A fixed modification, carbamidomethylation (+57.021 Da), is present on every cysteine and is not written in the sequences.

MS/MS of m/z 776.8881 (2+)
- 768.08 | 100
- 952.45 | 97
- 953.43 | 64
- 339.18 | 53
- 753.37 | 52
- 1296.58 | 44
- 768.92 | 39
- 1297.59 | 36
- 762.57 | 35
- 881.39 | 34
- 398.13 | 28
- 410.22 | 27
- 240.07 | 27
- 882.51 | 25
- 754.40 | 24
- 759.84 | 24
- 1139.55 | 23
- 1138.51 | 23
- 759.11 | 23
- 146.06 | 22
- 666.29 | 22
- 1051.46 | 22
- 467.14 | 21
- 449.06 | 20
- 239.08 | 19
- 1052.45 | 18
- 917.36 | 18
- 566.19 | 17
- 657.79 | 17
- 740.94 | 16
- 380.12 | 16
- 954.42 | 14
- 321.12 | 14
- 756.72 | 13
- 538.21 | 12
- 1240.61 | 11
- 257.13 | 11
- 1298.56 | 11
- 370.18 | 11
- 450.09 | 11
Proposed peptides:
* QQGTSVAQSGAQAPGR(+10) (confident, 99%)
Elemental formula: C55[13C]6H103N19[15N]4O24 | Theoretical neutral mass: 1551.7629 Da | Precursor error: -0.8 ppm | Bond coverage: 10 of 15
Fragment annotation: 339.18 y3, 410.22 y4, 538.21 y5, 666.29 y7, 753.37 y8, 881.39 y9, 952.45 y10, 1051.46 y11, 1138.51 y12, 1296.58 y14, 257.13 b2, 321.12 y3-H2O, 239.08 b2-H2O, 240.07 b2-NH3, 398.13 b4-NH3, 768.08 p-H2O²⁺, 754.40 y8 isotope, 953.43 y10 isotope, 1052.45 y11 isotope, 1297.59 y14 isotope

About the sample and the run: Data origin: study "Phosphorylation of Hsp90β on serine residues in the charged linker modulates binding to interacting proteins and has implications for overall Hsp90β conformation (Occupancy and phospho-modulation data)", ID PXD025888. The sample was taken from Homo sapiens. What were the spectra measured on? Orbitrap Fusion. The fragment scans are low resolution (about ±0.5 m/z).